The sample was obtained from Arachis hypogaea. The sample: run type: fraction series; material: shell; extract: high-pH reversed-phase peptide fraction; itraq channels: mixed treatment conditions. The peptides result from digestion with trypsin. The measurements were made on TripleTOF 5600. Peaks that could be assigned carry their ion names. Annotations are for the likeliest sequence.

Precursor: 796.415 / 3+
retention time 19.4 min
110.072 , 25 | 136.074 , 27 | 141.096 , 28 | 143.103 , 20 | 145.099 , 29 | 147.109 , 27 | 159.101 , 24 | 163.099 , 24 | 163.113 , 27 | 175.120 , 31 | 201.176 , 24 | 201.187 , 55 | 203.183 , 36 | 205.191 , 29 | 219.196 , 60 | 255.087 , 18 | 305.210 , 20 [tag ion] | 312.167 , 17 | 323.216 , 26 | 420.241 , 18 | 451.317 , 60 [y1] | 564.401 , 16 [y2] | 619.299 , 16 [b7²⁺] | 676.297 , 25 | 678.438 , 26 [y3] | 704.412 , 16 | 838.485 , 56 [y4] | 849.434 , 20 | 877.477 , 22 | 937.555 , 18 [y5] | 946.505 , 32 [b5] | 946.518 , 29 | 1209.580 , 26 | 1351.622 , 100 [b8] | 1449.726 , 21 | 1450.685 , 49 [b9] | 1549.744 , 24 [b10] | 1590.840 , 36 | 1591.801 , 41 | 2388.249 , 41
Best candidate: (itraq8)-MREPQMC(cam)NVVC(cam)NLK(itraq8) (confidence 99%)
PTMs: an iTRAQ 8-plex tag on the N-terminus, carbamidomethylation on C7, carbamidomethylation on C11 and an iTRAQ 8-plex tag on K14
Elemental formula: C85[13C]14H171N29[15N]2O28S4
Theoretical neutral mass: 2386.2203 Da
Species: Arachis hypogaea